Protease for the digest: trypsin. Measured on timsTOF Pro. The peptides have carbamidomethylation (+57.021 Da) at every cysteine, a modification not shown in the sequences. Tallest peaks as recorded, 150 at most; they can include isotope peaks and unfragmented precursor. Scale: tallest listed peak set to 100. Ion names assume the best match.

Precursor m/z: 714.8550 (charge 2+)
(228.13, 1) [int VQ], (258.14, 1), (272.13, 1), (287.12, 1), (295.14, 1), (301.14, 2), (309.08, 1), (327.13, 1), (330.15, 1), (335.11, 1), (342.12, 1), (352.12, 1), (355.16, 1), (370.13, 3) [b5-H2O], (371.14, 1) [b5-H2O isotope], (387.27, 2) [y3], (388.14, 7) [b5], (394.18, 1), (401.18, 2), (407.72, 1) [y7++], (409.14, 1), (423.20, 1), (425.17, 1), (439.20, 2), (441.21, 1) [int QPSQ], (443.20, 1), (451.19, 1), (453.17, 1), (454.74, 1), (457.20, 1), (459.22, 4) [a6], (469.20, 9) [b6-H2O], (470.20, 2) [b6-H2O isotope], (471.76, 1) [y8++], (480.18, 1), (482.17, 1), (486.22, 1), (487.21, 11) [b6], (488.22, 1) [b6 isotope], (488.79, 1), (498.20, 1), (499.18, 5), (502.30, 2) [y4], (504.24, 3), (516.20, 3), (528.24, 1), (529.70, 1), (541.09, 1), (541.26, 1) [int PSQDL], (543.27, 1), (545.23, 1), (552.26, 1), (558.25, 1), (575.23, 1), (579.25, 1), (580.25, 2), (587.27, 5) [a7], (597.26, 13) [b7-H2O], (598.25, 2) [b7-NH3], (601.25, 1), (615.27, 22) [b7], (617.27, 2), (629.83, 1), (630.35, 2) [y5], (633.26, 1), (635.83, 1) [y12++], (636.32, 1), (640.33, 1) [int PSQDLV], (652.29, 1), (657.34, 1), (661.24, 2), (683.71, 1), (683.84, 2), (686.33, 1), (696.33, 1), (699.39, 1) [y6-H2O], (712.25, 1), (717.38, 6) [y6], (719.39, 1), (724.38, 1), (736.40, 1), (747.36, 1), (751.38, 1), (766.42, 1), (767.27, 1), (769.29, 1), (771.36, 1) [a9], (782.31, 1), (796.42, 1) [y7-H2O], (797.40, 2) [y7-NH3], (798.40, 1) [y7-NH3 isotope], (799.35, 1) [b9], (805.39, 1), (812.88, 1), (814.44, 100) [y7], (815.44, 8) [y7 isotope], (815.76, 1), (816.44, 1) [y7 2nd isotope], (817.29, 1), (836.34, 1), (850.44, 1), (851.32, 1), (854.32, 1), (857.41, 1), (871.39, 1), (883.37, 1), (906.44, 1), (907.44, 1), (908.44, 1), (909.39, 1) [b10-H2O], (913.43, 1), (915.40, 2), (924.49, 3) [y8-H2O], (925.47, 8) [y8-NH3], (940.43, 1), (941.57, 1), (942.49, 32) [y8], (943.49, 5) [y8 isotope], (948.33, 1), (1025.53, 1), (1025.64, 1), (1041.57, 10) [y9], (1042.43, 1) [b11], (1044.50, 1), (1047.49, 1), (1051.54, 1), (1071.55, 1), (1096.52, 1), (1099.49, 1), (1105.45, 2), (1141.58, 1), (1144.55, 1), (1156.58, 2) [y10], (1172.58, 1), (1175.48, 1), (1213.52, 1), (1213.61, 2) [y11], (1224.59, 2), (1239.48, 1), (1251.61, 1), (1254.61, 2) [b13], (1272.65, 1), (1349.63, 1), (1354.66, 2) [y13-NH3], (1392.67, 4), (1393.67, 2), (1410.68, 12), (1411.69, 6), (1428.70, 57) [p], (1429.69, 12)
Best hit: GTGGDVQPSQDLVR (prob. 0.99)
Elemental formula: C58H97N19O23